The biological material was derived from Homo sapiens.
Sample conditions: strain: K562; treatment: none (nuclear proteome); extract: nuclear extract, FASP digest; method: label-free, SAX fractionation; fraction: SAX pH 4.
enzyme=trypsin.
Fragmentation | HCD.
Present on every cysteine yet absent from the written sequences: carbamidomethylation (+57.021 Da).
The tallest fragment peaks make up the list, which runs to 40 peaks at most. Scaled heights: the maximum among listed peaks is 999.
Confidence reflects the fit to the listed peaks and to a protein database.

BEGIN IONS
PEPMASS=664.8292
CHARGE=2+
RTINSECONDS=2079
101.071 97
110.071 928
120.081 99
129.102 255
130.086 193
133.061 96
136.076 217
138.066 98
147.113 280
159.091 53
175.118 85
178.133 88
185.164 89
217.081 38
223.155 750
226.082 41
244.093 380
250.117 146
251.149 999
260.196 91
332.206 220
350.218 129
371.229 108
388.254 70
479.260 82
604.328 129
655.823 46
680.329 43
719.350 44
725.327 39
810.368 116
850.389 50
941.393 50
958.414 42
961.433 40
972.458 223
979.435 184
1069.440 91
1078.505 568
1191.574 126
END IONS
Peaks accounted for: y(1) +K at 147.113, y(2) +L at 260.196, y(3) +Q at 388.254, y(5) +TD at 604.328, y(6) +D at 719.350, y(7) +M at 850.389, y(8) +E at 979.435, y(9) +V at 1078.505, b(2) +HL at 251.149, b(3) +V at 350.218, b(4) +E at 479.260, b(6) +MD at 725.327, b(8) +TD at 941.393, y(1)-18 at 129.102, y(1)-17 at 130.086, y(3)-17 at 371.229, y(8)-18 at 961.433, b(3)-18 at 332.206, a(2) at 223.155, p-18^2 at 655.823, int DT at 217.081, int DQ at 244.093, imm Q at 101.071, imm H at 110.071
Best hit: HLVEMDTDQLK - 99%
Modifications: none
Mass error: -0.3 ppm
Bond coverage: 8 of 10
Species: Homo sapiens